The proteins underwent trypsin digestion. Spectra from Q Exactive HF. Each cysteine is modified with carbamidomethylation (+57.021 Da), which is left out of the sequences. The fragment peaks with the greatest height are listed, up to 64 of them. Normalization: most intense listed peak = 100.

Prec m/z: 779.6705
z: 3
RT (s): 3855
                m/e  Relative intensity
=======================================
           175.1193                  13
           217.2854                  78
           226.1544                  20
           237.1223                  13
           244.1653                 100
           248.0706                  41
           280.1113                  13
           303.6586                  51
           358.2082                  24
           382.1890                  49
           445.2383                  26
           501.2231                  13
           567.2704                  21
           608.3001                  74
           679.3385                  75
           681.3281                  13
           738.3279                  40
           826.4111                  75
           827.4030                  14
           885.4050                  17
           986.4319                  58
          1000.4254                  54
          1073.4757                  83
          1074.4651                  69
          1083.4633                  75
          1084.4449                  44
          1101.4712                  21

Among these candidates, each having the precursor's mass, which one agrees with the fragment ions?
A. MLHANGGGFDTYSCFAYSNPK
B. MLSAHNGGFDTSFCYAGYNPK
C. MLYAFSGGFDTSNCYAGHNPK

Answer: A (MLHANGGGFDTYSCFAYSNPK).

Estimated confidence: confident
Annotation: y2 (244.17) | y3 (358.21) | y4 (445.24) | y5 (608.30) | y6 (679.34) | y7 (826.41) | y8 (986.43) | y9 (1073.48) | b3 (382.19) | b5 (567.27) | b8 (738.33) | b9 (885.41) | b10 (1000.43) | b11 (1101.47) | y2-H2O (226.15) | b11-H2O (1083.46) | b11-NH3 (1084.44) | int. SC (248.07)